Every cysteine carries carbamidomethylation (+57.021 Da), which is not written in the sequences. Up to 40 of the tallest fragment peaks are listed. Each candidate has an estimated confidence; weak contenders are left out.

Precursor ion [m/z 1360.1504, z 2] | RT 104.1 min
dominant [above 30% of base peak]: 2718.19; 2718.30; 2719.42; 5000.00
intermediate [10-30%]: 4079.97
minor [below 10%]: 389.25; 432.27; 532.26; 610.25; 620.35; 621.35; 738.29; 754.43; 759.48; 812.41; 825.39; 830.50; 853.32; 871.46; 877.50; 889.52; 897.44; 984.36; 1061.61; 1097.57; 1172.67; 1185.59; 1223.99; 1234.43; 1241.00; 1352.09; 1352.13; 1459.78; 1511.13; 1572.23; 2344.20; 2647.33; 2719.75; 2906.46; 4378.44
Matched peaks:
389.25 y3
759.48 y7
830.50 y8
1172.67 y11
1185.59 y21^2+
738.29 b5
853.32 b6
984.36 b7
Best hit: YWCIDDMADLTYLNDASVLATLR
Reliability: highly likely, 90%
Mods: only the fixed ones; Elemental formula: C120H183N29O39S2; Calculated monoisotopic mass: 2718.2669 Da; Mass error: +7.1 ppm; Intensity explained: 5%; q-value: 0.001; Observed mass: 2718.286 Da; Residues whose order the peaks leave open: Y1-W2, C3-D5, A8-Y12, L13-D15, S17-A20, T21-R23

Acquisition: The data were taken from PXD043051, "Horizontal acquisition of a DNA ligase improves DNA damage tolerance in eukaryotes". Sample organism: Adineta vaga. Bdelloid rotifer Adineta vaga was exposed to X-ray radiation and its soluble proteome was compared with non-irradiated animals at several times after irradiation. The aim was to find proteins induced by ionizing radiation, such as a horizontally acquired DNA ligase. Conditions of this sample: material: whole animal soluble protein extract. The proteins had been digested by trypsin. Tandem mass spectra were obtained on timsTOF Pro.